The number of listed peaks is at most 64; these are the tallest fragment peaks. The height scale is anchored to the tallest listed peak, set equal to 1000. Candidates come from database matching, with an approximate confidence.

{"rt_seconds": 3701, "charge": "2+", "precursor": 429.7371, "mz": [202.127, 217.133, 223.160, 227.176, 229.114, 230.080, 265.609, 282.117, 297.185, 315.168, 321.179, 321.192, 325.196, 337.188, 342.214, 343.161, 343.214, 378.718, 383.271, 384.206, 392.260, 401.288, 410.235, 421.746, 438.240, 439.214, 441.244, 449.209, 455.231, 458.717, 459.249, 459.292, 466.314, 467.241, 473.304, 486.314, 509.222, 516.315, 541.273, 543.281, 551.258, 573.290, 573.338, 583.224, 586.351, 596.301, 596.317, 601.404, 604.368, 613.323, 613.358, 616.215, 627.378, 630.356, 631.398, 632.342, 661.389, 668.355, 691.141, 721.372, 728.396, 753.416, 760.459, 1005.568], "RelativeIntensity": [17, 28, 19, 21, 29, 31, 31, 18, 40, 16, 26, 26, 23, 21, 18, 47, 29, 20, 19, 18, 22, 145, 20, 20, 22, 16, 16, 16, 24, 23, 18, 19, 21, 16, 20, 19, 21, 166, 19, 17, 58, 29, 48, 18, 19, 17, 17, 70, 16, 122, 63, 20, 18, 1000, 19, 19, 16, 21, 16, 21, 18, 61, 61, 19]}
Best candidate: DINDLIR (prob. 0.45); alternatively none of these (prob. 0.55)
Marked peaks:
401.29 → y3
516.32 → y4
630.36 → y5
229.11 → b2
343.16 → b3
613.32 → y5-NH3
315.17 → a3
227.18 → int. LI

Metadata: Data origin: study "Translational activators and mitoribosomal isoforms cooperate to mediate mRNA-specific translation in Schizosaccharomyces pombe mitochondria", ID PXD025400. The sample is from Schizosaccharomyces pombe 927. The sample: material: mitochondria; extract: anti-cMyc immunoprecipitate. Digestion was done with trypsin. The experiment used timsTOF Pro as its mass spectrometer.